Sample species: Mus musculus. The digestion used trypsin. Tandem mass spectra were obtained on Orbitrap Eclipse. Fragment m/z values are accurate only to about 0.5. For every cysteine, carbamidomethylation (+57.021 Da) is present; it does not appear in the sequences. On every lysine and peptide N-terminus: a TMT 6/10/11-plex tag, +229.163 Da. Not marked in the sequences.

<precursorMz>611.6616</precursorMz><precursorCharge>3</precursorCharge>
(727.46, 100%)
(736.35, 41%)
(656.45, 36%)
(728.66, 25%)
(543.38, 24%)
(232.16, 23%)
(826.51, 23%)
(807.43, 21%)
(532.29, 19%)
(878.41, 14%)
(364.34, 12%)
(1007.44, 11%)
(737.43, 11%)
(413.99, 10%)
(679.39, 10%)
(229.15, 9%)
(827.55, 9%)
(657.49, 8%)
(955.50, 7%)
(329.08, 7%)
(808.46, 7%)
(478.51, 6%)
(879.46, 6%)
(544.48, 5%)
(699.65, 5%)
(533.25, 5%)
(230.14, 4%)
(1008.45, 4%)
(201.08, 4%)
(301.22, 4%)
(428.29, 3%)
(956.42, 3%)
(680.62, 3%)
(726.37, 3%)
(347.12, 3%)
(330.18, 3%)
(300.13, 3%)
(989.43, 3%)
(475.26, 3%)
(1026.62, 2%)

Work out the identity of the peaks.
| m/z | ion |
|---|---|
| 232.16 | y2 |
| 301.22 | a1 |
| 347.12 | y3 |
| 364.34 | b5(2+) |
| 413.99 | b6(2+) |
| 428.29 | b2 |
| 475.26 | y4 |
| 532.29 | y5 |
| 533.25 | y5 13C |
| 543.38 | b3 |
| 544.48 | b3 13C |
| 656.45 | b4 |
| 657.49 | b4 13C |
| 679.39 | y6 |
| 727.46 | b5 |
| 736.35 | y7 |
| 737.43 | y7 13C |
| 807.43 | y8 |
| 826.51 | b6 |
| 827.55 | b6 13C |
| 878.41 | y9 |
| 879.46 | y9 13C |
| 955.50 | b7 |
| 956.42 | b7 13C |
| 989.43 | y10-H2O |
| 1007.44 | y10 |
| 1008.45 | y10 13C |
| 1026.62 | b8 |

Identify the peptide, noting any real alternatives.
VVDLAVEAAGFGQDGR (almost certain, 99%)

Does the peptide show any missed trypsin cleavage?
Missed cleavages: none.

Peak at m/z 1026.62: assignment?
You are looking at b8 at m/z 1026.62, which corresponds to the first 8 residues (VVDLAVEA), charge 1+.

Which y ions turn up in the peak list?
y2, y3, y4, y5, y6, y7, y8, y9 and y10.

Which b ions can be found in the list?
b2, b3, b4, b5, b6, b7 and b8.